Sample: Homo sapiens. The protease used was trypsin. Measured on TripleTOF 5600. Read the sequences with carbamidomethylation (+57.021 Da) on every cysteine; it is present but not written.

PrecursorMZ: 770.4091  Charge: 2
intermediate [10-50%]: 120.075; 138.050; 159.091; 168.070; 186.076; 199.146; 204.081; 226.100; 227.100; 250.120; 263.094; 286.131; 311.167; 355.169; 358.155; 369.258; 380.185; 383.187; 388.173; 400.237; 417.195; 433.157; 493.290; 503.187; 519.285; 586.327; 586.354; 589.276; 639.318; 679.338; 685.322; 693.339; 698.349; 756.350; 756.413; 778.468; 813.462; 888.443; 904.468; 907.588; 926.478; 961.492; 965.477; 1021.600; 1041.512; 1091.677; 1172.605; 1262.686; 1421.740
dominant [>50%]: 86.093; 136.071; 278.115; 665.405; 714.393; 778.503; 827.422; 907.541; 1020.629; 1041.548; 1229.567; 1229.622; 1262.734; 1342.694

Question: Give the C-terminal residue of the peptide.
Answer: R, that is, arginine.

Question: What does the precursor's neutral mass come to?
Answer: The expression (m/z − 1.00728) × 2 evaluates to 1538.804 Da.

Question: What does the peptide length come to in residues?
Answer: Residues: 13.

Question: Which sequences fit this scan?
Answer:
  NYGNALEIYLTLR 99%

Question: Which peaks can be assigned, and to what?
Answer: a2+ (250.120), b2+ (278.115), b5-NH3+ (503.187), y5+ (665.405), y6+ (778.468), y7+ (907.541), y8+ (1020.629), y9+ (1091.677), y11+ (1262.734)

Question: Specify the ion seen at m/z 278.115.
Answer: That peak, m/z 278.115, is b2+: the first 2 residues (NY), charge 1+.